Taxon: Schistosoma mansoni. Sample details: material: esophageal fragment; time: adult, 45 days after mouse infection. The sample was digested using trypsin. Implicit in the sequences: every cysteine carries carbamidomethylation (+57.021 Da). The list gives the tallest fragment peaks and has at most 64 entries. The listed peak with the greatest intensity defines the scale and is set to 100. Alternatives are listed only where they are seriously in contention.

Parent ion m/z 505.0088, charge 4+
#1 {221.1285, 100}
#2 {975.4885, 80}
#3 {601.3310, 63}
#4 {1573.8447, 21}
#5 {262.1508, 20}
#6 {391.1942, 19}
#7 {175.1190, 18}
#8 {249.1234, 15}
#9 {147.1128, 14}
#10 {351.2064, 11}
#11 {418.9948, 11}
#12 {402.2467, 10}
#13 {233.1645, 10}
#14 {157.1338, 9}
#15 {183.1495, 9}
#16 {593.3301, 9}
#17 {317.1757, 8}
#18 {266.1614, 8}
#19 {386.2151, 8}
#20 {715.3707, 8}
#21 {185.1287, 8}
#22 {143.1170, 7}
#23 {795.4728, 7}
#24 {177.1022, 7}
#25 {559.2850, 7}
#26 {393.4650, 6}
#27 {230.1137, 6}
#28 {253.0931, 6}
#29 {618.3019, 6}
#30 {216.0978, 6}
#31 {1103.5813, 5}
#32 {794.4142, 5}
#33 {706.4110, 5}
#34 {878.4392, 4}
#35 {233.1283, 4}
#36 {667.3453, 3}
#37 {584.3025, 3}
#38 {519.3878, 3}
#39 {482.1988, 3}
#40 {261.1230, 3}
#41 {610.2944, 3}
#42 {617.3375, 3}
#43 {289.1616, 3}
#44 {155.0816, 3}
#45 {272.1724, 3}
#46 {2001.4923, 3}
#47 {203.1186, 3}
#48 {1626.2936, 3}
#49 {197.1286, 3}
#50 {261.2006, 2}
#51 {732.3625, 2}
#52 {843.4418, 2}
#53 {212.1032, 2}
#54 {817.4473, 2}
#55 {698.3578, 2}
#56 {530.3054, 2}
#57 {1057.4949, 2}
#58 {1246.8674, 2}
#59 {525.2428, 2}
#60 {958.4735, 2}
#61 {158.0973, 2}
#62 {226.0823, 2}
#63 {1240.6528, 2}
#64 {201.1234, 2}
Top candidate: TFLATQDHKPYNPIESR
Match probability: 99%
Calculated monoisotopic mass: 2016.0065 Da; Bonds covered: 10 of 16; Precursor neutral mass: 2016.006 Da; Stretches of unproven order: T1-F2, L3-D7, P13-I14
Ion assignments: 157.1338: LA-CO internal, 175.1190: y1, 185.1287: LA internal, 212.1032: NP internal, 221.1285: a2, 230.1137: TQ internal, 233.1283: PY-CO internal, 249.1234: b2, 253.0931: DH internal, 261.1230: PY internal, 262.1508: y2, 266.1614: HK internal, 391.1942: y3, 482.1988: TQDH internal, 584.3025: y5-NH3, 601.3310: y5, 715.3707: y6, 878.4392: y7, 975.4885: y8, 1103.5813: y9, 1240.6528: y10